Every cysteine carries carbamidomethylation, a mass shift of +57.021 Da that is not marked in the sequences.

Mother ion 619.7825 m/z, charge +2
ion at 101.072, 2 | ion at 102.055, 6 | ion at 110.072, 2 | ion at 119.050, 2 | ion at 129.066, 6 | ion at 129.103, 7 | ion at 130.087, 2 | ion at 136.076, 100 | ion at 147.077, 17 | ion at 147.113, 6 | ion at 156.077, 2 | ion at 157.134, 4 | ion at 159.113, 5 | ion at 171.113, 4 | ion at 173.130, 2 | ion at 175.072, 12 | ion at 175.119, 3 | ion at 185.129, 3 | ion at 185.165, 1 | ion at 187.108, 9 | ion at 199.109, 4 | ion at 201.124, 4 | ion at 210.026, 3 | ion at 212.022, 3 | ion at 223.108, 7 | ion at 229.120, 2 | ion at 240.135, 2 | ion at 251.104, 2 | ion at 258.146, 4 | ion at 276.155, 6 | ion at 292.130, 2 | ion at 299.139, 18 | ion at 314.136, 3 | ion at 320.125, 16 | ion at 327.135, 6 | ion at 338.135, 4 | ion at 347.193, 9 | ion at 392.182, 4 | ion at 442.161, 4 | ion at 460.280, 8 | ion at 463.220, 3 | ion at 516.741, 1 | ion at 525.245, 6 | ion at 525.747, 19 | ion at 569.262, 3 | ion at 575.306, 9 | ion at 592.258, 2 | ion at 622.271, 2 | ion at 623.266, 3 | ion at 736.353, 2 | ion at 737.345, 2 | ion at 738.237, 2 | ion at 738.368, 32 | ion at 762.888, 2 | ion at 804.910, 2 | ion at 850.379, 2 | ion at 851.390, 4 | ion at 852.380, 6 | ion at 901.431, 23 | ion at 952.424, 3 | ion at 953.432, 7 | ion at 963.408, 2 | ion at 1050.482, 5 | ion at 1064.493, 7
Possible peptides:
1. SSYYYDLAEK 99%
Formula: C57H79N11O20 | Explained intensity: 72% | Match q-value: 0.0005 | Precursor neutral mass: 1237.550 Da
Interpreted peaks: y1 = 147.113, y2 = 276.155, y3 = 347.193, y4 = 460.280, y5 = 575.306, y6 = 738.368, y7 = 901.431, y8 = 1064.493, b2 = 175.072, b3 = 338.135, b8 = 963.408, y1-H2O = 129.103, y1-NH3 = 130.087, y2-H2O = 258.146, b3-H2O = 320.125, a2 = 147.077, internal LA-CO = 157.134, internal LA = 185.129, internal DL-CO = 201.124, internal SY-CO = 223.108, internal DL = 229.120, internal SY = 251.104, internal YY-CO = 299.139, internal YY = 327.135, internal YDL = 392.182, internal YYD = 442.161, internal YDLA = 463.220, imm. E = 102.055, imm. Y = 136.076

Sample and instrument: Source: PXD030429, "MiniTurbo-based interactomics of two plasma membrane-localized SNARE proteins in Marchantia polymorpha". Source species: Marchantia polymorpha. The protein sample was treated with trypsin for digestion. Instrument = Q Exactive; fragmentation = HCD.